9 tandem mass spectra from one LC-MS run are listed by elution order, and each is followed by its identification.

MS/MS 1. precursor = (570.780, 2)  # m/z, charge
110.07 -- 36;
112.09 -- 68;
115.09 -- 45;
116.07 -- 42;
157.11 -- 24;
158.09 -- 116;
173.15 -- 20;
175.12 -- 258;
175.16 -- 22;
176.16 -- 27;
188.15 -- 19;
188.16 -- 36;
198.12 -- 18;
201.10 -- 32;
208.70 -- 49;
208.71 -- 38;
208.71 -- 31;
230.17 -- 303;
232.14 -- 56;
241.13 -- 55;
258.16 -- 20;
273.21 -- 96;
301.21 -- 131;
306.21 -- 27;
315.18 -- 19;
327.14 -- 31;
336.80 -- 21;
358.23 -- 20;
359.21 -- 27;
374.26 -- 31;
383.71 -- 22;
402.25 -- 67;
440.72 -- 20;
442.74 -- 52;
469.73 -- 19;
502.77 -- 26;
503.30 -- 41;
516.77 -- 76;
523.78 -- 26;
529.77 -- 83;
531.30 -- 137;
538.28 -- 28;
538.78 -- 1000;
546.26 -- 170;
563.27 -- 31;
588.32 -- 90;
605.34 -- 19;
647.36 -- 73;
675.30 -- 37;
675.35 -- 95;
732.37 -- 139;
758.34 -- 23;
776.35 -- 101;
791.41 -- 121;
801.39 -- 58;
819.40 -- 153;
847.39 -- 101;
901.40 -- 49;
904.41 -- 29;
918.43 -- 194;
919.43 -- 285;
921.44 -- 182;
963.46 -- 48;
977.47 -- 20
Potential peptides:
1) (+229.16)-ATEGSGSM(+15.99)R	0.99
Modifications: a TMT 6/10/11-plex tag on the N-terminus and oxidation on M8
Measured neutral mass: 1139.545 Da
Fragment assignments:
538.78 precursor-CH4SO 2+
230.17 tag ion
175.12 y1
546.26 y6-CH4SO
819.40 b7
732.37 b6
531.30 b3
301.21 b1
791.41 a7
158.09 y1-NH3
776.35 y8-CH4SO
273.21 a1
675.35 b5
588.32 b4
647.36 a5
112.09 imm(R-NH3)
402.25 b2
801.39 b7-H2O
503.30 a3
675.30 y7-CH4SO
374.26 a2
157.11 y1-H2O
258.16 y2-CH4SO

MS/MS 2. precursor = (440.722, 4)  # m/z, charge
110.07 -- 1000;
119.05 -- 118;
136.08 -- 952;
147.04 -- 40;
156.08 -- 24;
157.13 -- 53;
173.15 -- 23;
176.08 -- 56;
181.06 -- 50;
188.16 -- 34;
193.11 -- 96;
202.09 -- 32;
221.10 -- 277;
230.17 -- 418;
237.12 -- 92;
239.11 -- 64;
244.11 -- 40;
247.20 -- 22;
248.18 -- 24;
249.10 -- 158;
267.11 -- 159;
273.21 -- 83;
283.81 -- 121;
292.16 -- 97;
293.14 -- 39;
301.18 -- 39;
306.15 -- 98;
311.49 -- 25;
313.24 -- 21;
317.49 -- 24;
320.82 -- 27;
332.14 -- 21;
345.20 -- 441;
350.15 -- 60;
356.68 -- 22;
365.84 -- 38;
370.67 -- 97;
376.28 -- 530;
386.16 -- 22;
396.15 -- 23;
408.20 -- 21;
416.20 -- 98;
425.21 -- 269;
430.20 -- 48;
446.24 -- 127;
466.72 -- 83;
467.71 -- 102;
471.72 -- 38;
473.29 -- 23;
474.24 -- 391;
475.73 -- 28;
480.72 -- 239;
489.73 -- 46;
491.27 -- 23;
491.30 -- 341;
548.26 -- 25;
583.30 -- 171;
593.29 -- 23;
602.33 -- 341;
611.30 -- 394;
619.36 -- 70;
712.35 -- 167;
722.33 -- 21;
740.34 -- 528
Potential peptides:
1) (+229.16)-EDHENSQNNSK(+229.16)	0.85
2) other	0.15
Modifications: a TMT 6/10/11-plex tag on the N-terminus and a TMT 6/10/11-plex tag on K11
Measured neutral mass: 1758.859 Da
Fragment assignments:
110.07 imm(H)
376.28 y1
740.34 b4
230.17 tag ion
611.30 b3
474.24 b2
583.30 a3
712.35 a4
446.24 a2
306.15 b3 2+
370.67 b4 2+
593.29 b3-H2O
722.33 b4-H2O

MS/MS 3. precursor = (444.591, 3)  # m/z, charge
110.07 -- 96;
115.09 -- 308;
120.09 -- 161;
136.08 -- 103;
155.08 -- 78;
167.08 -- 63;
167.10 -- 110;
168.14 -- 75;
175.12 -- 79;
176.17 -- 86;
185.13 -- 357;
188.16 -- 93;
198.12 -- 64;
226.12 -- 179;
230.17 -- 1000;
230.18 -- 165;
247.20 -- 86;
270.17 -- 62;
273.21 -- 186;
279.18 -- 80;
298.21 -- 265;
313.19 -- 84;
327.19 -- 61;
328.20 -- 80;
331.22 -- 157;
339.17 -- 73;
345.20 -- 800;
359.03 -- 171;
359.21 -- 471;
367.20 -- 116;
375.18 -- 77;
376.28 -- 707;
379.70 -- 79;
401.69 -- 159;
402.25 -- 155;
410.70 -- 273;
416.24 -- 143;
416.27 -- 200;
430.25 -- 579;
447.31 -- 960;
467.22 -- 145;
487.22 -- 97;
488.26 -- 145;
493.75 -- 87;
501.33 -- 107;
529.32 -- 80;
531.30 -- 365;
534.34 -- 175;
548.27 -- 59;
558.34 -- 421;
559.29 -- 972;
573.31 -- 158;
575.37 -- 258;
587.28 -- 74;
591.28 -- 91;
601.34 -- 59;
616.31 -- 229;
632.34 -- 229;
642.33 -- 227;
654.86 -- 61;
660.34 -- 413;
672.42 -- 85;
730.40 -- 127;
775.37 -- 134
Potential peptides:
1) (+229.16)-EAETPQAK(+229.16)	0.99
Modifications: a TMT 6/10/11-plex tag on the N-terminus and a TMT 6/10/11-plex tag on K8
Measured neutral mass: 1330.751 Da
Fragment assignments:
230.17 tag ion
559.29 b3
447.31 y2
376.28 y1
430.25 b2
359.21 b1
558.34 y3-NH3
660.34 b4
531.30 a3
575.37 y3
632.34 a4
642.33 b4-H2O
226.12 int(PQ)
331.22 a1
402.25 a2
672.42 y4
328.20 y4-NH3 2+
198.12 int(PQ-CO)

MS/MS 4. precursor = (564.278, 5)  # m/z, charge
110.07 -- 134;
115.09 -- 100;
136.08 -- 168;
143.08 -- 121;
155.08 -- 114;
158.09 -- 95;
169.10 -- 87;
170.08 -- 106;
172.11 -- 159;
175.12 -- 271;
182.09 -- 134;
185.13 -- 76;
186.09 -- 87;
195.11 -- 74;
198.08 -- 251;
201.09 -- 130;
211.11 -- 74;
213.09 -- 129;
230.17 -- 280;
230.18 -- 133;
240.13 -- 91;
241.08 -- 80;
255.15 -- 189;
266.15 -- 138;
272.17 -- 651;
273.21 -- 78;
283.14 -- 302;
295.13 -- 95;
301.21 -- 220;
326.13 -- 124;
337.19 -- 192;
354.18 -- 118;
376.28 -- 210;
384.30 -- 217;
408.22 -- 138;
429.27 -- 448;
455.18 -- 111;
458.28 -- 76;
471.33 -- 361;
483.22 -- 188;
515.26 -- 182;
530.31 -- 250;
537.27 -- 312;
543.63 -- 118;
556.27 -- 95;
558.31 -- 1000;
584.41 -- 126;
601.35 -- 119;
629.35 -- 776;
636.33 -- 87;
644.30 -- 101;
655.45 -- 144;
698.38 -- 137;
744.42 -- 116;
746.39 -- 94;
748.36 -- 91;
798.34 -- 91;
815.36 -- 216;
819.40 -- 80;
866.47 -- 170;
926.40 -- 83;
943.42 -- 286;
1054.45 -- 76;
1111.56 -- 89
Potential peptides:
1) (+229.16)-AQEAPGQAEPPAAAEVQGAGNENEPR	0.90
Modifications: a TMT 6/10/11-plex tag on the N-terminus
Measured neutral mass: 2816.354 Da
Fragment assignments:
558.31 b3
629.35 b4
272.17 y2
429.27 b2
537.27 int(PPAAAE)
283.14 int(PGQ)
943.42 y9
230.17 tag ion
175.12 y1
530.31 a3
301.21 b1
815.36 y7
337.19 int(PPAA)
255.15 y2-NH3
483.22 int(PGQAE)
515.26 y4
266.15 int(PPA)
408.22 int(PPAAA)
201.09 int(EA)
143.08 int(AA)
601.35 a4
354.18 int(APGQ)
155.08 int(PG)
644.30 y5
115.09 int(AA-CO)
158.09 y1-NH3
240.13 int(PAA)
798.34 y7-NH3
1111.56 b9
186.09 int(GQ)
169.10 int(AP)
926.40 y9-NH3
273.21 a1
1054.45 y10-NH3
195.11 int(PP)

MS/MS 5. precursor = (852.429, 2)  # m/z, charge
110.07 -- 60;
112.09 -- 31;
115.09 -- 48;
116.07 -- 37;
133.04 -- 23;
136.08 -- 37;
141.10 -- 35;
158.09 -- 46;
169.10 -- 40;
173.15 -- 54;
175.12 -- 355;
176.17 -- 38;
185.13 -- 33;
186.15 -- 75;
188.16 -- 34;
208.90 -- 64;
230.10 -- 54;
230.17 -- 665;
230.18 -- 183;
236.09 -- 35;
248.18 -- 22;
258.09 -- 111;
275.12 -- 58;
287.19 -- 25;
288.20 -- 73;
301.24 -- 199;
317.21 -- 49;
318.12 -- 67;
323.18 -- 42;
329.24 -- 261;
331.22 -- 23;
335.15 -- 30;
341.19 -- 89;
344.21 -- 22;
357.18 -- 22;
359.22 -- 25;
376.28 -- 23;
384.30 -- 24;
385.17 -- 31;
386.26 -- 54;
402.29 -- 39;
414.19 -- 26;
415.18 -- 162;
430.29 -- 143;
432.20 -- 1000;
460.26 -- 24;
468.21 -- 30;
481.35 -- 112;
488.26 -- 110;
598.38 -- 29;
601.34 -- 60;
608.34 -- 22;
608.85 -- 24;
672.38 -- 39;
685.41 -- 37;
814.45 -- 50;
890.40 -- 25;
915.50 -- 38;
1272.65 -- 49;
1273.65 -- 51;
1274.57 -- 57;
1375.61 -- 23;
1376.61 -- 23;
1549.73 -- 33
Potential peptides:
1) (+229.16)-VTPASETLEDPC(+57.02)R	0.99
Modifications: a TMT 6/10/11-plex tag on the N-terminus and carbamidomethylation on C12
Measured neutral mass: 1702.843 Da
Fragment assignments:
432.20 y3
230.17 tag ion
175.12 y1
329.24 b1
301.24 a1
415.18 y3-NH3
430.29 b2
258.09 int(PC(+57.02))
318.12 y2-NH3
1274.57 y11
230.10 int(PC(+57.02)-CO)
1273.65 b10 13C
814.45 b6
1272.65 b10
158.09 y1-NH3
169.10 int(PA)
402.29 a2
915.50 b7
685.41 b5
141.10 int(PA-CO)
385.17 int(PASE)
112.09 imm(R-NH3)
335.15 y2
598.38 b4
414.19 y3-H2O
890.40 y7
133.04 imm(C(cam))
1376.61 y12 13C
1375.61 y12
357.18 int(TPAS)

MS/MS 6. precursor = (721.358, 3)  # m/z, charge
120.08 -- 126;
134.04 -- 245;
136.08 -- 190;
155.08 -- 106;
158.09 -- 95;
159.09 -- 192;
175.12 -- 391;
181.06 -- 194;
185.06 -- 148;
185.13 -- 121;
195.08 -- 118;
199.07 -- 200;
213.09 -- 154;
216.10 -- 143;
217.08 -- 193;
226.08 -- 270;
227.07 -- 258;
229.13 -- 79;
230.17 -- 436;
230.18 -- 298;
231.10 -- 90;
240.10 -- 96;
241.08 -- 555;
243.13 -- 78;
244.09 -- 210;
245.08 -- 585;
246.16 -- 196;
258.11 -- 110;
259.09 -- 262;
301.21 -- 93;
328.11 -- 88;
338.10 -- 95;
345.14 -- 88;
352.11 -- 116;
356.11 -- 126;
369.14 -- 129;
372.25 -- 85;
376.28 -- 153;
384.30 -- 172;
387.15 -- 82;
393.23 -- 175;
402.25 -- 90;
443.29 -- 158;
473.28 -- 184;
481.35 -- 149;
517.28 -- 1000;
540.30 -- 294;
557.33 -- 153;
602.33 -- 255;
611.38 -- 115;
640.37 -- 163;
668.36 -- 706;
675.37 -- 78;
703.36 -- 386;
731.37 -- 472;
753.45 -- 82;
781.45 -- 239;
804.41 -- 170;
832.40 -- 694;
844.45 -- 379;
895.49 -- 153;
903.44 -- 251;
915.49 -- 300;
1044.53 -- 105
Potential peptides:
1) (+229.16)-ATDWEATNEAIEEQVAR	0.99
Modifications: a TMT 6/10/11-plex tag on the N-terminus
Measured neutral mass: 2161.052 Da
Fragment assignments:
517.28 b3
832.40 b5
731.37 y6
230.17 tag ion
175.12 y1
703.36 b4
844.45 y7
915.49 y8
602.33 y5
903.44 b6
246.16 y2
159.09 imm(W)
473.28 y4
804.41 a5
369.14 int(EEQ-H2O)
1044.53 y9
158.09 y1-NH3
301.21 b1
402.25 b2
345.14 int(TNE)
387.15 int(EEQ)
229.13 y2-NH3
675.37 a4

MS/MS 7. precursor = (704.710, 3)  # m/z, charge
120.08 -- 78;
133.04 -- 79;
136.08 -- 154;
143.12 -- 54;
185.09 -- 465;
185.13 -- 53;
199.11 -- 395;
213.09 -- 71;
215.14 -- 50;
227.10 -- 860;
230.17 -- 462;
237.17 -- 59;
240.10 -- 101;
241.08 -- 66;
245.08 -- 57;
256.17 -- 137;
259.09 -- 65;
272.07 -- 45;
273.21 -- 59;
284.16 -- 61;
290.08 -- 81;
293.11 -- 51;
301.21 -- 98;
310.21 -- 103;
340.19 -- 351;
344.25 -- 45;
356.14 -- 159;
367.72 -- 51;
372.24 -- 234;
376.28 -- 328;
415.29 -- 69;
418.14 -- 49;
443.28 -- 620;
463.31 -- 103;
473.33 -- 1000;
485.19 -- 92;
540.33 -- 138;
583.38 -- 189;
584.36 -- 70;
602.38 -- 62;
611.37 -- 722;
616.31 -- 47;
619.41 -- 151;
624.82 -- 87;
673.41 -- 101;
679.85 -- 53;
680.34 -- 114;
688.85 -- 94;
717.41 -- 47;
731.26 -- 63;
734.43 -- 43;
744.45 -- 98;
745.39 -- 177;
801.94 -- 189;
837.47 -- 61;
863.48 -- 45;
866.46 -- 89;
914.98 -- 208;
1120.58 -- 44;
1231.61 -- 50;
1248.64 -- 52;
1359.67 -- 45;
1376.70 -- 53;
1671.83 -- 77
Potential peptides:
1) (+42.01)-AAVPELLQQQEEDRSK(+229.16)	0.99
Modifications: acetylation on the N-terminus and a TMT 6/10/11-plex tag on K16
Measured neutral mass: 2111.108 Da
Fragment assignments:
185.09 b2
230.17 tag ion
340.19 int(PEL)
376.28 y1
914.98 y13 2+
801.94 y11 2+
745.39 y10 2+
619.41 y3
256.17 a3
680.34 y9-NH3 2+
463.31 y2
310.21 y3 2+
688.85 y9 2+
866.46 y12 2+
624.82 y8 2+
602.38 y3-NH3
284.16 b3
1376.70 y9
679.85 y9-H2O 2+
1248.64 y8
367.72 y4 2+
616.31 y8-NH3 2+
717.41 y4-NH3
1359.67 y9-NH3
863.48 y5
734.43 y4

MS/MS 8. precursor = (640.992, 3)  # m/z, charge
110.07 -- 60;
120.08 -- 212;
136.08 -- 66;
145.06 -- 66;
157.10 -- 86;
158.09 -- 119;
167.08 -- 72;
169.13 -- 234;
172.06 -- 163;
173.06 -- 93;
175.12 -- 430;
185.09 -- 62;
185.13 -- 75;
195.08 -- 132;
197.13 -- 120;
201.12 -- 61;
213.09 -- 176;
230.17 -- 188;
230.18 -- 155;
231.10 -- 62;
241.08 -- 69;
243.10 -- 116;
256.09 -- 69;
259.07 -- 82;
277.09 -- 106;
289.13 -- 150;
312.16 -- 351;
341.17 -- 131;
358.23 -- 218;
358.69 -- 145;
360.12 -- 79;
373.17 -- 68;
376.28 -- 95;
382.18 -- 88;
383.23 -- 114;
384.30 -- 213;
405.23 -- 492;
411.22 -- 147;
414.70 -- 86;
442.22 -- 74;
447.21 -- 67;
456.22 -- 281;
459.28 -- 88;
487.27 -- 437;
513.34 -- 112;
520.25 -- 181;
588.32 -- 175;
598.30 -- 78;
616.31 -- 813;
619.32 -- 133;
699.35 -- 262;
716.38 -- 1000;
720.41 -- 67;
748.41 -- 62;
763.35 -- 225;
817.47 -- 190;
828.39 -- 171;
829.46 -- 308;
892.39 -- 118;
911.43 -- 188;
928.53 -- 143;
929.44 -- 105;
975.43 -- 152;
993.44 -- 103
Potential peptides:
1) (+229.16)-GAEEM(+15.99)ETVIPVDVMR	0.99
Modifications: a TMT 6/10/11-plex tag on the N-terminus and oxidation on M5
Measured neutral mass: 1919.954 Da
Fragment assignments:
716.38 y6
616.31 b4
405.23 y3
487.27 b3
175.12 y1
312.16 int(PVD)
829.46 y7
699.35 y6-NH3
169.13 int(PV-CO)
763.35 b5
358.23 b2
230.17 tag ion
520.25 y4
213.09 int(ET-H2O)
588.32 a4
828.39 b6-CH4SO
975.43 b7-H2O
289.13 y2-NH3
411.22 int(PVDV)
358.69 y6 2+
928.53 y8
619.32 y5
197.13 int(PV)
158.09 y1-NH3
892.39 b6
277.09 int(EM(+15.99))
929.44 b7-CH4SO
993.44 b7
459.28 a3
259.07 int(EM(+15.99)-H2O)
598.30 b4-H2O
231.10 int(ET)
201.12 int(TV)

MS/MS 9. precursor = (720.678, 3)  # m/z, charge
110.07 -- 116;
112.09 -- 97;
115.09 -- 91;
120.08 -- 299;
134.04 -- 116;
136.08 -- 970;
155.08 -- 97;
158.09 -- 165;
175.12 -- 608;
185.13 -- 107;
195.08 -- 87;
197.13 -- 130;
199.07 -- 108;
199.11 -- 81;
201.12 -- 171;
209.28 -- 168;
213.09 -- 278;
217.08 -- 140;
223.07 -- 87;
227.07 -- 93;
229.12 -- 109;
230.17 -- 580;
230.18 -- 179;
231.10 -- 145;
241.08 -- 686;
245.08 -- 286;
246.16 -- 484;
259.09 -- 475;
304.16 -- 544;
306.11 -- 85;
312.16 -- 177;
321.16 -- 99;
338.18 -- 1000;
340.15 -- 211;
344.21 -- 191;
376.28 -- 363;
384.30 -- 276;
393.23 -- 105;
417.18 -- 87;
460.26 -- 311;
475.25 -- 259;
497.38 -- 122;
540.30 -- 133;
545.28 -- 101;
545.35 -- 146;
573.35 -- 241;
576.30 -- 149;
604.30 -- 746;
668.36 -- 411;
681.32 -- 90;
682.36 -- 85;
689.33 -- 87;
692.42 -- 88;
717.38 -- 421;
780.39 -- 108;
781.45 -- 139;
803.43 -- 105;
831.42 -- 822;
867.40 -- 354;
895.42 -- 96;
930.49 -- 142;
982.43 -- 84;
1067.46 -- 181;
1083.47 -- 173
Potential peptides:
1) (+229.16)-NMELNVYGDDVEVDYR	0.99
Modifications: a TMT 6/10/11-plex tag on the N-terminus
Measured neutral mass: 2159.012 Da
Fragment assignments:
338.18 y2
136.08 imm(Y)
831.42 b5
604.30 b3
175.12 y1
230.17 tag ion
717.38 b4
475.25 b2
344.21 b1
1067.46 y9
158.09 y1-NH3
576.30 a3
930.49 b6
780.39 y6
803.43 a5
321.16 y2-NH3
112.09 imm(R-NH3)
895.42 y7
681.32 y5

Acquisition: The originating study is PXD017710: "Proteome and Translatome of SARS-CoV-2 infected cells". The biological source of the sample is Homo sapiens. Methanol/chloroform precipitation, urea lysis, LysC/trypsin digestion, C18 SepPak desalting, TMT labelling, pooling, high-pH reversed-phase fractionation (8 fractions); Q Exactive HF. The proteins had been digested by trypsin. MS/MS on Q Exactive HF, fragmentation by HCD.